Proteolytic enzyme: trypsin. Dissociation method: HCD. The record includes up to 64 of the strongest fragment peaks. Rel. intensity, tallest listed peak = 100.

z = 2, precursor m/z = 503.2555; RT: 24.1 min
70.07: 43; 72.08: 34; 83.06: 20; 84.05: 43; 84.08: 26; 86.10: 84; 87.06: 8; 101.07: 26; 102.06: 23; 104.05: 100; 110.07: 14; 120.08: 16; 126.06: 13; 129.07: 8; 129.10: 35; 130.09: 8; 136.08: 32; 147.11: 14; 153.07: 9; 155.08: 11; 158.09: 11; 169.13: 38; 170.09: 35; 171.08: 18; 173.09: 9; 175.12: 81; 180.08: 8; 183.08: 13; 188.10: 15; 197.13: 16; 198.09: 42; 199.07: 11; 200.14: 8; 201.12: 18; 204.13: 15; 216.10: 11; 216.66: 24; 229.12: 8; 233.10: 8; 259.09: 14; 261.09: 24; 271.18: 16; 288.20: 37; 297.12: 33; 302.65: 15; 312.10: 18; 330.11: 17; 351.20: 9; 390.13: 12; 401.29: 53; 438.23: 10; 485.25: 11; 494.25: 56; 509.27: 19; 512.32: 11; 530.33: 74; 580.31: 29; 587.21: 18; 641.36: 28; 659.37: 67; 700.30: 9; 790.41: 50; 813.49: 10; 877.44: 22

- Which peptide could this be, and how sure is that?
  1. QSMEEIIR (99%)

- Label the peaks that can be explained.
  175.12: y1
288.20: y2
401.29: y3
530.33: y4
659.37: y5
790.41: y6
877.44: y7
216.10: b2
158.09: y1-NH3
271.18: y2-NH3
512.32: y4-H2O
641.36: y5-H2O
198.09: b2-H2O
199.07: b2-NH3
330.11: b3-NH3
587.21: b5-H2O
700.30: b6-H2O
101.07: a1
188.10: a2
494.25: parent-H2O(2+)
233.10: int(ME-CO)
259.09: int(EE)
261.09: int(ME)
390.13: int(MEE)
84.05: imm(E-H2O)
86.10: imm(L/I)
102.06: imm(E)
104.05: imm(M)

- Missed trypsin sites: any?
  Count: 0.